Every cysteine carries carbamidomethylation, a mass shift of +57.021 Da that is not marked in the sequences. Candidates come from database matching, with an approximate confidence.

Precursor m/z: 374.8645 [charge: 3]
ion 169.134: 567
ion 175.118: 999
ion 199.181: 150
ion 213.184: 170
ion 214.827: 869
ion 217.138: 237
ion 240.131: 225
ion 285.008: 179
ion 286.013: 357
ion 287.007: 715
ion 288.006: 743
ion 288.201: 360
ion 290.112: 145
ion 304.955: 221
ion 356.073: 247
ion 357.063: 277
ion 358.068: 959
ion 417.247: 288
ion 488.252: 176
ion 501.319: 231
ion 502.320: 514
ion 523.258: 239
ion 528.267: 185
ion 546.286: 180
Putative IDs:
1. EKFTAEELR - high
Mods: none
Molecular formula: C49H79N13O17
Monoisotopic mass: 1121.5717 Da
Bonds covered: 4 of 8
Protein's organism: Mycobacterium tuberculosis
Order not shown by the fragments: E1-A5
Peaks accounted for:
175.12,y1+
240.13,b2-H2O+
288.20,y2+
417.25,y3+
488.25,b4-H2O+
546.29,y4+

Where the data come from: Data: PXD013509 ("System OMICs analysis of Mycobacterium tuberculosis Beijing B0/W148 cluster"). The sample under study is from Mycobacterium tuberculosis. The sample: material: cells; medium: Middlebrook 7H9 with OADC; extract: whole-cell lysate, in-gel trypsin digest. Proteolysis: trypsin. The experiment used Q Exactive as its mass spectrometer.